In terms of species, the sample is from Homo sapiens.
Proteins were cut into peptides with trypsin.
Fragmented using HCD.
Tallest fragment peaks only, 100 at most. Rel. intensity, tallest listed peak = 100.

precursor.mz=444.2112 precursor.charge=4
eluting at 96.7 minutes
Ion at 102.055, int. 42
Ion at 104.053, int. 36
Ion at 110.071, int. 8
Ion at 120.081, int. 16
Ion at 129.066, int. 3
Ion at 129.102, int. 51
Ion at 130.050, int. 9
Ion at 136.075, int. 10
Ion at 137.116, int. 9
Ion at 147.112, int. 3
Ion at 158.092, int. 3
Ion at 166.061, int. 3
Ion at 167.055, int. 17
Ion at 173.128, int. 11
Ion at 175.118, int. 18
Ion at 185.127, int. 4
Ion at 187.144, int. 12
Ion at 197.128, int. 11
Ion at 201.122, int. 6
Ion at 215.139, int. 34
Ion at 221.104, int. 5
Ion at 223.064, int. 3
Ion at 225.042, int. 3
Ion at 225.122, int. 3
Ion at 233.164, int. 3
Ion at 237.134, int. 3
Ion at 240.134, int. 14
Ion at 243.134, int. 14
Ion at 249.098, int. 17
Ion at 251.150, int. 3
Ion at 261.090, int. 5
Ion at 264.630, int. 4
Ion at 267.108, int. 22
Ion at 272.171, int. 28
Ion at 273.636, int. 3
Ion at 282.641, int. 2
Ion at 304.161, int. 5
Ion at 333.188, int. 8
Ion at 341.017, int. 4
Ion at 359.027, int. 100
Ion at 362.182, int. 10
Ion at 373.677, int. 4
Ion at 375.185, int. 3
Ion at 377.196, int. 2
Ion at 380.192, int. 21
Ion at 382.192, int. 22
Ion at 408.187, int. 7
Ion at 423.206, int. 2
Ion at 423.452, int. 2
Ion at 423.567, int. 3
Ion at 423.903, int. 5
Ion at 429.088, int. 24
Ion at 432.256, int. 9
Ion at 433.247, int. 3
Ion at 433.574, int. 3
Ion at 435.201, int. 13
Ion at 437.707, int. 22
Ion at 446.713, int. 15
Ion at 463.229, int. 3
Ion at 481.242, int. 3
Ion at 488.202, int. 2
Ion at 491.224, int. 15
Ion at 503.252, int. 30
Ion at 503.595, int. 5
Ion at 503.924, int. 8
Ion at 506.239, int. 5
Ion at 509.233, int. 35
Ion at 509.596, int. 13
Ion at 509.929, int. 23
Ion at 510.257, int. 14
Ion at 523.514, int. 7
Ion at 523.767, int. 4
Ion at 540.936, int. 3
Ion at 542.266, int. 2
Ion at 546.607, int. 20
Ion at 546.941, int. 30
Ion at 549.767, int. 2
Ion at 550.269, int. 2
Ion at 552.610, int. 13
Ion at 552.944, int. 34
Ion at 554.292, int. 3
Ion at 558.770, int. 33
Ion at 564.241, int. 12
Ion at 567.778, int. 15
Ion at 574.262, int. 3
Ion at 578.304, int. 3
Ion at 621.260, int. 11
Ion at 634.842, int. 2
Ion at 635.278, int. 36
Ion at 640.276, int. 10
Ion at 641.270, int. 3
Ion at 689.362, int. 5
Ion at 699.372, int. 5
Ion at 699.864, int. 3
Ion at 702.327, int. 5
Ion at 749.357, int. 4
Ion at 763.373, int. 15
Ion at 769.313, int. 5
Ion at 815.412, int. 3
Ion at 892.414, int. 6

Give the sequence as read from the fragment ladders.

Precursor m/z 444.2112, charge 4+, neutral mass 1772.816 Da.

y ions in order from the C-terminus, measured from water plus a proton (19.018):
y1 175.118: +156.100 = R
y2 304.161: +129.043 = E
y3 435.201: +131.040 = M
y4 564.241: +129.040 = E
y5 635.278: +71.037 = A
y6 763.373: +128.095 = K
y7 892.414: +129.041 = E
What is left from the last y ion to MH+: 881.41 = a gap of unknown composition

b series, read from the N-terminus, starting from a proton (1.007):
b2 267.108: +266.101 = a gap that may be E + H (this step gives no order)
b3 380.192: +113.084 = L/I
b4 509.233: +129.041 = E
b5 640.276: +131.043 = M
b6 769.313: +129.037 = E

Across the two ladders, b 769.313 to the complement of y 892.414: 113.10 = L/I

So far the sequence reads [266.101]LEMELEKAEMER, with masses in place of the unread parts. L stands for leucine or isoleucine, which have the same mass.

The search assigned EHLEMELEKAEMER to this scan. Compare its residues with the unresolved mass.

266.101: EH, 266.102 by calculation
Its calculated mass is 1772.807 Da, and the precursor gives 1772.816.

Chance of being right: 99%
What each peak is: {"102.055": "a1", "635.278": "y5", "104.053": "imm. M", "509.233": "b4", "558.770": "y9-H2O(2+)", "503.252": "y8(2+)", "382.192": "y6(2+)", "267.108": "b2", "437.707": "y7-H2O(2+)", "380.192": "b3", "175.118": "y1", "249.098": "b2-H2O", "491.224": "b4-H2O", "446.713": "y7(2+)", "763.373": "y6", "567.778": "y9(2+)", "435.201": "y3", "564.241": "y4", "362.182": "b3-H2O", "640.276": "b5", "110.071": "imm. H", "892.414": "y7", "304.161": "y2", "769.313": "b6", "373.677": "y6-NH3(2+)", "481.242": "a4", "158.092": "y1-NH3"}
Apparently also in the isolation window: LEEEIRHLKDEMAR/4 at m/z 442.98, with b2 243.134, y3 377.196, y4 506.239, y5 621.260, y6 749.357